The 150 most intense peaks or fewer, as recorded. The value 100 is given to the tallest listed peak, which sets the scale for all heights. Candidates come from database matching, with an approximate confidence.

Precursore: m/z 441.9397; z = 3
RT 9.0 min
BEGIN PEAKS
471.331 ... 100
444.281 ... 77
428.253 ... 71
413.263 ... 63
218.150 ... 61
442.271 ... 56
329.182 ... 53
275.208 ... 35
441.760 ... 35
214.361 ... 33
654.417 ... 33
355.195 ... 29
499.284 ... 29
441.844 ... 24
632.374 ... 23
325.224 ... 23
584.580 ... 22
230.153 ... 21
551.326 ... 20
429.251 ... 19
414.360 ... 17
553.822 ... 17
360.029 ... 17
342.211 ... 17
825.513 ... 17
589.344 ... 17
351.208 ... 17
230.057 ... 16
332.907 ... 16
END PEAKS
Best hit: K[Lactyl]QVAPEKPVKK
Match confidence: 0.75
Observed mass: 1322.797 Da
Peak annotations: 275.208 [y2], 325.224 [int KPV], 329.182 [b2], 355.195 [int PEK], 413.263 [y7^2+], 428.253 [b3], 471.331 [y4], 499.284 [b4], 553.822 [y10-NH3^2+], 589.344 [b10^2+], 825.513 [y7]

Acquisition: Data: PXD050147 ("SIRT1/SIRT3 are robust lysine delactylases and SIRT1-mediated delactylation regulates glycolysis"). The biological source of the sample is Homo sapiens. The study asks whether the sirtuins SIRT1 and SIRT3 remove lysine lactylation (Kla) and which proteins they target. Proteins from wild-type, SIRT1 knockout and SIRT3 knockout HepG2 cells were digested, and lactylated or acetylated peptides were enriched with pan-specific antibodies and quantified. The sample: strain: HepG2; material: cells; health: hepatoblastoma; genotype: wild type; extract: lysine lactylation peptide enrichment (pan anti-Kla). The protease used was trypsin. Instrument: Q Exactive HF; fragmentation: HCD.